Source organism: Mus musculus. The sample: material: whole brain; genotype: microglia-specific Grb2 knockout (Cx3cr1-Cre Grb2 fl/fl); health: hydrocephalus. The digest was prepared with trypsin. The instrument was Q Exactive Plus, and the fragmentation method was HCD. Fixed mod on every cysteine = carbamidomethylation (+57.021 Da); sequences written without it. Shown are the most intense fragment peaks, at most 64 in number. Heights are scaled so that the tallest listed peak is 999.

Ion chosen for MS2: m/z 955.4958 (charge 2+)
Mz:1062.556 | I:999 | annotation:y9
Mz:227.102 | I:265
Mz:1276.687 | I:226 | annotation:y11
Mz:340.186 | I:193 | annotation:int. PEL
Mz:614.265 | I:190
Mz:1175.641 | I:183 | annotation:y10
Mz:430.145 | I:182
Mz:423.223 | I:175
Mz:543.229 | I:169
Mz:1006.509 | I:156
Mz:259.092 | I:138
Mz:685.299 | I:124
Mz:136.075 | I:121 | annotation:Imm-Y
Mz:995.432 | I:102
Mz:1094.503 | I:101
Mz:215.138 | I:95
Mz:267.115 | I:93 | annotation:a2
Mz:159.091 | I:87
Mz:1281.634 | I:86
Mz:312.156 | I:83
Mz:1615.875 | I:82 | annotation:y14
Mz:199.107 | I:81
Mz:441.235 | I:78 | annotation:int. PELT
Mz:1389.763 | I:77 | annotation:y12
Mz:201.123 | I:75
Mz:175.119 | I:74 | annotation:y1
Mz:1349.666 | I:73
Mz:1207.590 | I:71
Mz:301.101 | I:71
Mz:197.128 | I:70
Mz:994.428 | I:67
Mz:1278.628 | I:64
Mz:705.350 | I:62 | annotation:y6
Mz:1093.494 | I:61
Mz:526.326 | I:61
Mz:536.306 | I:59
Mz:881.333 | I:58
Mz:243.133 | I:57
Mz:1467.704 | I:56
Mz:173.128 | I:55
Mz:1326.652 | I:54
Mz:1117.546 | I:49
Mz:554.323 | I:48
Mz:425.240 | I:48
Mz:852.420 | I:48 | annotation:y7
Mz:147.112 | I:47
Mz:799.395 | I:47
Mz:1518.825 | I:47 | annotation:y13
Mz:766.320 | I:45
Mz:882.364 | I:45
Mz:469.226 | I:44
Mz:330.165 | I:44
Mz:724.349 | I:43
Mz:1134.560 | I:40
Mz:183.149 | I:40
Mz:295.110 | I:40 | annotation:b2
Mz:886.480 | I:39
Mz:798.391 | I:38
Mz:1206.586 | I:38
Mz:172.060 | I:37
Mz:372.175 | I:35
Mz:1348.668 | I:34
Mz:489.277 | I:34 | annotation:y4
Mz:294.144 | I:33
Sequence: MYPELTLPLFSEVSQR, 90%
Formula: C87H136N20O26S
Monoisotopic mass: 1908.9655 Da
Matched intensity: 38%
Bond coverage: 10 of 15
Protein: Protein furry homolog (Fry, E9Q8I9)
Location: 1329-1344
Taxon: Mus musculus
Neutral mass: 1908.977 Da
Stretches of unproven order: M1-Y2, P8-L9, S11-E12, V13-Q15